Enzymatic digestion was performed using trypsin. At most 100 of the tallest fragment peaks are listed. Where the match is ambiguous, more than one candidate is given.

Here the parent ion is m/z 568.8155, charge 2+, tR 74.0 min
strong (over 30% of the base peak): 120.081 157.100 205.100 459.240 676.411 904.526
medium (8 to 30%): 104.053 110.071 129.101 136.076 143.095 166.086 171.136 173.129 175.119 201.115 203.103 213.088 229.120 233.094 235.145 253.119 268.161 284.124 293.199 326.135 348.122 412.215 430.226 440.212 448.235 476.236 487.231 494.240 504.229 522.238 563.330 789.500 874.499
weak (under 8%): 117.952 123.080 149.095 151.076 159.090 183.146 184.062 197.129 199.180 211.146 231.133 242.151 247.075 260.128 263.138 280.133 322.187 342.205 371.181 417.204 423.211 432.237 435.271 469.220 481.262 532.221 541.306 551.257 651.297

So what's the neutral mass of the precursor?
(m/z − 1.00728) × 2 = 1135.616 Da.

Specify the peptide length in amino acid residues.
The peptide has 9 residues.

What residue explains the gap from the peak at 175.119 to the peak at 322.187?
gap=147.068; residue=phenylalanine (F); residue mass=147.068

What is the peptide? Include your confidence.
TMDLLQLFR (prob. 90%)

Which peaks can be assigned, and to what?
175.119 y_1, 322.187 y_2, 435.271 y_3, 563.330 y_4, 676.411 y_5, 789.500 y_6, 904.526 y_7, 233.094 b_2, 348.122 b_3, 205.100 a_2, 104.053 imm M, 120.081 imm F

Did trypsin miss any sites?
No missed cleavages.

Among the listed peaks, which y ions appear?
y1, y2, y3, y4, y5, y6 and y7.